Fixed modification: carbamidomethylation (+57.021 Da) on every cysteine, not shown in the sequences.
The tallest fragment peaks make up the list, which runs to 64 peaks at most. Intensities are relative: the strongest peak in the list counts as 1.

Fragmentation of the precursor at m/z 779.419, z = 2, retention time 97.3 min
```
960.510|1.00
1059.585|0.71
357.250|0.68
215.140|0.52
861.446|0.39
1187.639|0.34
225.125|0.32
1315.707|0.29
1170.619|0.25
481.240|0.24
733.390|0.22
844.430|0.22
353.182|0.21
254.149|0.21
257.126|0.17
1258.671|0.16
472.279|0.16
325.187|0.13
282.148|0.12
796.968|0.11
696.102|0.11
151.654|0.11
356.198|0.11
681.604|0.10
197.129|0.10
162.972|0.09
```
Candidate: ELGAQVVQNFDPLK
Certainty: firm
Modified residues: none
Explained intensity: 85%
Bond coverage: 9 of 13
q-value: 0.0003
Protein match: DUF1264 domain-containing protein (RvY_11360-1, A0A1D1VFU1)
Position in protein: 27-40
Precursor neutral mass: 1556.823 Da
Order taken from the database: E1-L2, N9-F10, P12-K14
Peak assignments:
a2	215.140
b2-H2O	225.125
int. GAQ	257.126
b3-H2O	282.148
b4-H2O	353.182
y3	357.250
y4	472.279
b5-H2O	481.240
y6	733.390
y7-NH3	844.430
y7	861.446
y8	960.510
y9	1059.585
y10-NH3	1170.619
y10	1187.639
y11	1258.671
y12	1315.707

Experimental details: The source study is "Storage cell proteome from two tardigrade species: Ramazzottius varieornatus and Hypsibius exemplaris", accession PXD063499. The study covers Ramazzottius varieornatus and Hypsibius exemplaris. Conditions of this sample: material: storage cells; treatment: starved 48 h. Enzymatic digestion was performed using trypsin. Peptides were fragmented with HCD and the spectra were recorded on Orbitrap Exploris 480.